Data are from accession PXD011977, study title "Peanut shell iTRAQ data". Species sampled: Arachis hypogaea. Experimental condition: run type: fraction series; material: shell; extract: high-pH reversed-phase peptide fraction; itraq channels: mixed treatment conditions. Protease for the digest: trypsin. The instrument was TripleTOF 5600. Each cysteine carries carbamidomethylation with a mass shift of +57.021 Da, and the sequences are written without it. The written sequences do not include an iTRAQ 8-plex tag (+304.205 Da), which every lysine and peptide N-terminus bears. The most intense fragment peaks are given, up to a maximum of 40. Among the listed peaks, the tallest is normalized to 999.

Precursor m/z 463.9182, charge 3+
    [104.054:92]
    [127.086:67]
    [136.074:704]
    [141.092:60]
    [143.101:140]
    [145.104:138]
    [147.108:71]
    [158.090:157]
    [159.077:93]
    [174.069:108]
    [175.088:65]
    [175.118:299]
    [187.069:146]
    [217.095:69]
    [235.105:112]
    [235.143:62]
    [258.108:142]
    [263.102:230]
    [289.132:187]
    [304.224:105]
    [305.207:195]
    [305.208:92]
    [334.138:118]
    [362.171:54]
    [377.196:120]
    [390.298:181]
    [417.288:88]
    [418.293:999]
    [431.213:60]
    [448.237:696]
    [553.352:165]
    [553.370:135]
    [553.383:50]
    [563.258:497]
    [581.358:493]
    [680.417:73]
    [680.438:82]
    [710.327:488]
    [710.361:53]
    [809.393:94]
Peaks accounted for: 418.29 b1, 136.07 immonium Y, 448.24 y4, 563.26 y5, 581.36 b2, 710.33 y6, 175.12 y1, 263.10 internal-FD, 289.13 y2-NH3, 390.30 a1, 158.09 y1-NH3, 187.07 internal-DA, 258.11 internal-DAA, 377.20 y3, 334.14 internal-FDA, 235.11 internal-FD-CO, 809.39 y7, 159.08 internal-DA-CO, 305.21 tag ion, 104.05 immonium M, 362.17 internal-VFD
Peptide call: LYVFDAAMR, probability 0.99
Chemical formula: C57[13C]7H100N15[15N]O16S; Precursor mass error: -7.3 ppm; Bonds covered: 7 of 8; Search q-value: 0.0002; Neutral mass: 1388.733 Da; Order not shown by the fragments: A7-M8